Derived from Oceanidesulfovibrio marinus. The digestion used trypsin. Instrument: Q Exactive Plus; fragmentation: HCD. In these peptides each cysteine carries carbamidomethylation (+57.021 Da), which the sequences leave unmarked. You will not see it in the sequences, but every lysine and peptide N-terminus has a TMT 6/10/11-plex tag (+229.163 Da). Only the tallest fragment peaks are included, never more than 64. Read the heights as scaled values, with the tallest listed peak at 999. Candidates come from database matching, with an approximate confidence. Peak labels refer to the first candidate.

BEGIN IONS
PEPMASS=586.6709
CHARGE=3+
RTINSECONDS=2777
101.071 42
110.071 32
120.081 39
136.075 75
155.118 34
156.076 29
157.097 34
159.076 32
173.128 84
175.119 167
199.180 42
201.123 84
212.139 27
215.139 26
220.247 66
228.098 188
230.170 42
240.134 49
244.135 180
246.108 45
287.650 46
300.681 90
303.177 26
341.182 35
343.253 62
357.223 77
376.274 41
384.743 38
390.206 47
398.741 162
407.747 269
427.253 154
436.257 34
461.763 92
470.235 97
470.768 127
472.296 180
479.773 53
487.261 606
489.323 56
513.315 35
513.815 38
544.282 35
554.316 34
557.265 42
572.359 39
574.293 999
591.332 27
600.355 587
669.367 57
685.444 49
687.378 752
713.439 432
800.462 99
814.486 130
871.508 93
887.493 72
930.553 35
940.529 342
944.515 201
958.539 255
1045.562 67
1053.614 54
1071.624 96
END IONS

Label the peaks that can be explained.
{"175.119": "y1", "303.177": "y2", "390.206": "y3", "487.261": "y4", "244.135": "y4^2+", "574.293": "y5", "287.650": "y5^2+", "687.378": "y6", "800.462": "y7", "887.493": "y8", "944.515": "y9", "1045.562": "y10", "343.253": "b1", "472.296": "b2", "600.355": "b3", "713.439": "b4", "814.486": "b5", "871.508": "b6", "958.539": "b7", "1071.624": "b8", "470.235": "y4-NH3", "557.265": "y5-NH3", "669.367": "y6-H2O", "940.529": "b7-H2O", "1053.614": "b8-H2O", "572.359": "a3", "685.444": "a4", "159.076": "int TG", "173.128": "int SL-CO", "201.123": "int SL", "215.139": "int LT", "228.098": "int TGS-H2O", "246.108": "int TGS", "101.071": "immonium Q", "230.170": "cleaved tag"}

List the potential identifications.
LEQLTGSLLSPSQR
Reliability: firm, 99%

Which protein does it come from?
MmgE/PrpD family protein (DQK91_02570, A0A6P1ZNL8), residues 416 to 429.

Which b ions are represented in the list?
b1, b2, b3, b4, b5, b6, b7 and b8.